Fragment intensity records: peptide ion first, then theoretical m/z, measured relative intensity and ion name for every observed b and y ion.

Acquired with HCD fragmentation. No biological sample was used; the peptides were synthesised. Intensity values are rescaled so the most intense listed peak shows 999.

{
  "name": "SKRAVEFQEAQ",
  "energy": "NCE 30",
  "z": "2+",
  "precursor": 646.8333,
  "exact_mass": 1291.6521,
  "mz": [147.076,216.134,218.114,347.156,372.235,409.730,443.272,473.759,475.215,538.280,542.341,573.799,622.283,671.383,818.452,946.510,1075.553,1077.532,1146.590],
  "intensity": [999,30,589,120,50,60,30,250,70,699,190,679,50,350,300,529,609,60,539],
  "annotation": ["y1","b2","y2","y3","b3","b7 2+","b4","b8 2+","y4","b9 2+","b5","b10 2+","y5","b6","b7","b8","b9","y9","b10"]
}

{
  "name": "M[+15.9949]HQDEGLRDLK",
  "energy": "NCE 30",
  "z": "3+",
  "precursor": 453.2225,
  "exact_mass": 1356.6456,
  "mz": [147.113,260.197,285.102,351.219,413.160,415.740,473.254,492.222,528.187,531.325,537.283,549.735,605.812,657.230,701.430,830.473],
  "intensity": [410,999,280,70,60,140,70,30,120,30,170,779,170,10,70,30],
  "annotation": ["y1","y2","b2","y6 2+","b3","y7 2+","y8 2+","b8 2+","b4","y4","y9 2+","b9 2+","y10 2+","b5","y6","y7"]
}

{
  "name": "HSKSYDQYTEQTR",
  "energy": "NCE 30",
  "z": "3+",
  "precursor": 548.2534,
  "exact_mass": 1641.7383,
  "mz": [175.119,225.098,276.167,302.148,317.661,359.661,399.193,404.225,423.691,505.222,533.268,555.746,603.289,620.267,634.315,709.831,718.315,753.347,797.379,846.374,925.437,1040.464,1203.528],
  "intensity": [80,80,80,50,60,250,20,190,80,60,480,30,40,10,999,20,120,100,529,110,130,30,10],
  "annotation": ["y1","b2","y2","b5 2+","y5 2+","b6 2+","y6 2+","y3","b7 2+","b8 2+","y4","b9 2+","b5","b10 2+","y5","y11 2+","b6","y12 2+","y6","b7","y7","y8","y9"]
}

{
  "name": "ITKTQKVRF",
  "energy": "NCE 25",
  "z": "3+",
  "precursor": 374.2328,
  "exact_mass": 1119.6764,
  "mz": [166.086,215.139,322.187,389.732,421.256,453.780,504.303,549.351,677.409,778.457],
  "intensity": [80,20,20,40,40,170,999,30,40,160],
  "annotation": ["y1","b2","y2","y6 2+","y3","y7 2+","y8 2+","y4","y5","y6"]
}

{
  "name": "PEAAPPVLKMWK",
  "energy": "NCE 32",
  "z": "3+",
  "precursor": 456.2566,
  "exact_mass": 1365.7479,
  "mz": [147.113,227.103,296.667,298.140,333.192,353.209,369.177,451.270,452.269,464.233,466.230,499.796,535.315,563.282,570.834,592.328,635.355,662.351,705.412,775.435,804.480,901.533,903.530,998.586,1069.623],
  "intensity": [140,220,20,180,240,40,689,200,10,230,699,999,20,20,40,220,40,130,380,40,110,340,30,170,20],
  "annotation": ["y1","b2","y4 2+","b3","y2","y5 2+","b4","y7 2+","b9 2+","y3","b5","y8 2+","y9 2+","b6","y10 2+","y4","y11 2+","b7","y5","b8","y6","y7","b9","y8","y9"]
}

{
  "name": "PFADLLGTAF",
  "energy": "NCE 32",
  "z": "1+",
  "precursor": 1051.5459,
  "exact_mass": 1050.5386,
  "mz": [237.123,245.128,316.166,431.193,508.277,544.277,621.361,657.361,714.382,815.430,886.467],
  "intensity": [20,210,240,999,20,490,10,160,50,30,20],
  "annotation": ["y2","b2","b3","b4","y5","b5","y6","b6","b7","b8","b9"]
}

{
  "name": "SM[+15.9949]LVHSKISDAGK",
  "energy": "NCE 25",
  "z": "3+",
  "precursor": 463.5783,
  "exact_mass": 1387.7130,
  "mz": [147.113,204.134,235.075,275.171,295.661,348.159,359.708,390.198,400.210,403.224,447.227,456.752,471.754,477.230,521.288,557.782,577.830,584.286,590.314,593.300,621.811,651.348,718.409,799.413,805.441],
  "intensity": [80,30,230,260,20,90,20,30,60,70,20,20,320,180,320,130,999,30,140,20,50,100,20,30,50],
  "annotation": ["y1","y2","b2","y3","y6 2+","b3","y7 2+","y4","b7 2+","y8 2+","b4","b8 2+","y9 2+","y5","y10 2+","b10 2+","y11 2+","b5","y6","b11 2+","b12 2+","y12 2+","y7","b7","y8"]
}

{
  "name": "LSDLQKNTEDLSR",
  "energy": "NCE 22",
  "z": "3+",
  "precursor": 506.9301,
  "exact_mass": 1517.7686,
  "mz": [201.123,262.151,316.150,360.680,375.235,400.219,429.234,450.743,481.749,490.262,515.264,545.778,557.293,572.778,602.320,619.305,659.833,685.388,703.350,720.352,799.431,834.395,900.479,962.490],
  "intensity": [250,30,80,20,60,20,30,50,90,230,70,160,30,40,180,100,999,20,899,40,20,30,20,20],
  "annotation": ["b2","y2","b3","y6 2+","y3","b7 2+","b4","b8 2+","y8 2+","y4","b9 2+","y9 2+","b5","b10 2+","y10 2+","y5","y11 2+","b6","y12 2+","y6","b7","y7","b8","y8"]
}

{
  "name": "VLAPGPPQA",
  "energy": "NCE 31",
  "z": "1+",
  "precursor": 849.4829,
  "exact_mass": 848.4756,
  "mz": [213.160,218.114,284.197,315.166,412.219,438.271,469.241,535.324,566.293,637.330],
  "intensity": [30,10,20,160,999,10,130,10,789,130],
  "annotation": ["b2","y2","b3","y3","y4","b5","y5","b6","y6","y7"]
}

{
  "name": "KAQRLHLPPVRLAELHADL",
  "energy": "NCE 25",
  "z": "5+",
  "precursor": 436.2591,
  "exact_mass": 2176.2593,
  "mz": [110.071,132.102,245.486,247.129,283.180,315.531,367.725,424.267,444.254,455.225,472.793,481.949,519.291,537.326,568.309,568.825,575.021,617.351,620.707,665.878],
  "intensity": [114,143,29,86,100,57,999,970,714,29,29,29,14,43,29,71,128,842,14,657],
  "annotation": ["immonium H","y1","b6 3+","y2","b7 3+","b8 3+","b6 2+","b7 2+","y12 3+","y4","b8 2+","y13 3+","y9 2+","b14 3+","y5","y10 2+","b15 3+","y11 2+","b16 3+","y12 2+"]
}

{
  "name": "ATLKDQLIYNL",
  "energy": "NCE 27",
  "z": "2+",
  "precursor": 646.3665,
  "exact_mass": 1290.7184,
  "mz": [132.102,173.092,246.145,385.724,409.208,442.266,523.798,580.819,657.357,770.441,883.525,1046.588],
  "intensity": [140,60,470,100,330,80,120,140,160,649,999,450],
  "annotation": ["y1","b2","y2","b7 2+","y3","b8 2+","b9 2+","b10 2+","b6","b7","b8","b9"]
}